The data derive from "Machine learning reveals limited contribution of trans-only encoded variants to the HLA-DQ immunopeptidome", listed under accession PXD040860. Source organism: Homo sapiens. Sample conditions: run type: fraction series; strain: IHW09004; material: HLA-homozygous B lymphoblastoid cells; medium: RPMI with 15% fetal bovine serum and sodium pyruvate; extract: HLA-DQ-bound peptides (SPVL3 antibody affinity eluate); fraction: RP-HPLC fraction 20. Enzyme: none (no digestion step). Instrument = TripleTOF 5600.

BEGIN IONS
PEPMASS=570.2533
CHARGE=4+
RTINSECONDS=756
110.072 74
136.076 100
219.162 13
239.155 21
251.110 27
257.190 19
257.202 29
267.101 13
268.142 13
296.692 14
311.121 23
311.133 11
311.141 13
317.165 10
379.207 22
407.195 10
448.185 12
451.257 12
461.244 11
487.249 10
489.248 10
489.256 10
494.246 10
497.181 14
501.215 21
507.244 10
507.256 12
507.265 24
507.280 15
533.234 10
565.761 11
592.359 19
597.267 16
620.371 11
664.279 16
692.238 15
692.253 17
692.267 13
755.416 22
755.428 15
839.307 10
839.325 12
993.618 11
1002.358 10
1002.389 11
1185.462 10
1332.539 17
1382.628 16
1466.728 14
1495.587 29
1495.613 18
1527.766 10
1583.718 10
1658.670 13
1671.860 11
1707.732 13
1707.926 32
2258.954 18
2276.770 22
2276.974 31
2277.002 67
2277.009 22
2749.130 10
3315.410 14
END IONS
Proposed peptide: [+42.0106]-AHKQIYYSDKYFDEHYE - 99%
Elemental formula: C106H140N24O33 | Precursor mass error: -7.6 ppm | Cleavages seen: 11 of 16 | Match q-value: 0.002 | Protein: Cyclin-dependent kinases regulatory subunit 2 (CKS2, P33552) | Taxon: Homo sapiens | Precursor neutral mass: 2276.984 Da | Stretches of unproven order: A1-H2, S8-K10, D13-E14, Y16-E17
Peak labels:
136.08: immonium Y
110.07: immonium H
251.11: b2
507.27: b4
311.12: y2
379.21: b3
1495.61: y11
1332.54: y10
692.25: y5
1658.67: y12
839.33: y6
448.19: y3
565.76: p-H2O(4+)
1002.39: y7
407.20: internal DKY
489.26: b4-H2O